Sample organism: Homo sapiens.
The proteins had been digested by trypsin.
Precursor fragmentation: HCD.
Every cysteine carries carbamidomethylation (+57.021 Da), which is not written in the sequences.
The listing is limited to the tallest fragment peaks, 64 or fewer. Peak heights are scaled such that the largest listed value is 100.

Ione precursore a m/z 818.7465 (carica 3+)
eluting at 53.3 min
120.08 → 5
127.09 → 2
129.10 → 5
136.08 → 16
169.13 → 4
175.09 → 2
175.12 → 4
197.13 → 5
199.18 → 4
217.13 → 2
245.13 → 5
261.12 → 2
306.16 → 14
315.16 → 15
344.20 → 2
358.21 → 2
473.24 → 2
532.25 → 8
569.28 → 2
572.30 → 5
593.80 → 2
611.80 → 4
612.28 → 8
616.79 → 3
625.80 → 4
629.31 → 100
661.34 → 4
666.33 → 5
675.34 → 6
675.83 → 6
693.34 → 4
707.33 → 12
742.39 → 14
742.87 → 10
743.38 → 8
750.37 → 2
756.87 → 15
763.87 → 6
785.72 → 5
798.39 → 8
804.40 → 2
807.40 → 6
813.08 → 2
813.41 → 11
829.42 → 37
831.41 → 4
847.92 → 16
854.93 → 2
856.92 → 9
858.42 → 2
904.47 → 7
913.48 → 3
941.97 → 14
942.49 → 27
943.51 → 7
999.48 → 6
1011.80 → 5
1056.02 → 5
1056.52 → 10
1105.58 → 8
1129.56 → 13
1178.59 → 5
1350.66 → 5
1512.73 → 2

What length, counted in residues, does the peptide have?
Length: 20 residues.

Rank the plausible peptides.
VPFLDHRFSSYYLSLPPEMR 99%

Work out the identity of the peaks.
120.08: imm F, 136.08: imm Y, 169.13: a2, 175.12: y1, 197.13: b2, 217.13: PF-CO internal, 245.13: PF internal, 306.16: y2, 315.16: y5^2+, 344.20: b3, 358.21: PFL internal, 473.24: PFLD internal, 532.25: y4, 572.30: b5, 593.80: b10^2+, 612.28: y5-NH3, 629.31: y5, 666.33: b11-H2O^2+, 675.34: b11^2+, 675.83: b11^2+ isotope, 742.39: y6, 756.87: b12^2+, 785.72: y19^3+, 804.40: b13-H2O^2+, 813.41: b13^2+, 829.42: y7, 847.92: b14-H2O^2+, 856.92: b14^2+, 904.47: b15-H2O^2+, 941.97: y15^2+, 999.48: y16^2+, 1056.02: y17^2+, 1056.52: y17^2+ isotope, 1105.58: y9, 1129.56: y18^2+, 1512.73: b12